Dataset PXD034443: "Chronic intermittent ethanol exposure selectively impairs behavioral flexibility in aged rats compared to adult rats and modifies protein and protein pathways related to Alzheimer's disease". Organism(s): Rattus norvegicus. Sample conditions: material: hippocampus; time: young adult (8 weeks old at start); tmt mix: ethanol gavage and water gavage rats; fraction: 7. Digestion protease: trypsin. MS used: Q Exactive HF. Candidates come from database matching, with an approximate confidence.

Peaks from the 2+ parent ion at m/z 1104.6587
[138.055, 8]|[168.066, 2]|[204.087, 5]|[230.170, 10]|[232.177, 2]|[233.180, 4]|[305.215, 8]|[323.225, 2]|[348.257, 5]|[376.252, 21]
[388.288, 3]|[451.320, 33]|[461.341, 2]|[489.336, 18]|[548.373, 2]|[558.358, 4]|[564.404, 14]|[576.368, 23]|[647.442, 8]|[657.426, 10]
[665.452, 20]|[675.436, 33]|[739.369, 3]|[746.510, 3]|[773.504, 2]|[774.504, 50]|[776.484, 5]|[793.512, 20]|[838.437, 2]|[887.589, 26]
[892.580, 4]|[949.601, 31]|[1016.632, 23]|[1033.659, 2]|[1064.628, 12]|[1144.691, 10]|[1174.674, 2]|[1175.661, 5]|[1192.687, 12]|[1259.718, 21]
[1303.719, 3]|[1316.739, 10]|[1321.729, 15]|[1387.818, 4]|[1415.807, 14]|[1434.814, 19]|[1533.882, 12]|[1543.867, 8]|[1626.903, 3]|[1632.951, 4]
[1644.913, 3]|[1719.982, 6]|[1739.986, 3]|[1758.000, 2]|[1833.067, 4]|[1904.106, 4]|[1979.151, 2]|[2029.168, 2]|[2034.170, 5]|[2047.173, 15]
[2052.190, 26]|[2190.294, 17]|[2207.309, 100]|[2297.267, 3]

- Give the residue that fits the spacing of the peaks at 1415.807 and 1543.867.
  That is a gap of 128.060, so it matches glutamine (Q) (residue mass 128.059).

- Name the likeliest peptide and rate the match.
  - (+304.21)-ALSVVLEQDGVQTLK(+304.21) (confidence 0.99)

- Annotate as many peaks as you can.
  cleaved tag at 305.22 | a(1) at 348.26 | b(1) at 376.25 | y(1) at 451.32 | a(2) at 461.34 | b(2) at 489.34 | a(3) at 548.37 | b(3)-H2O at 558.36 | y(2) at 564.40 | b(3) at 576.37 | y(3)-H2O at 647.44 | b(4)-H2O at 657.43 | y(3) at 665.45 | b(4) at 675.44 | a(5) at 746.51 | b(5) at 774.50 | y(4)-NH3 at 776.48 | y(4) at 793.51 | b(6) at 887.59 | y(5) at 892.58 | y(6) at 949.60 | b(7) at 1016.63 | y(7) at 1064.63 | b(8) at 1144.69 | y(8)-H2O at 1174.67 | y(8)-NH3 at 1175.66 | y(8) at 1192.69 | b(9) at 1259.72 | y(9)-H2O at 1303.72 | b(10) at 1316.74 | y(9) at 1321.73 | a(11) at 1387.82 | b(11) at 1415.81 | y(10) at 1434.81 | y(11) at 1533.88 | b(12) at 1543.87 | b(13)-H2O at 1626.90 | y(12) at 1632.95 | b(13) at 1644.91 | y(13) at 1719.98 | b(14)-H2O at 1739.99 | b(14) at 1758.00 | y(14) at 1833.07

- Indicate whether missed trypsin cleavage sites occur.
  No missed cleavages.

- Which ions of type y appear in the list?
  y1, y2, y3, y4, y5, y6, y7, y8, y9, y10, y11, y12, y13 and y14.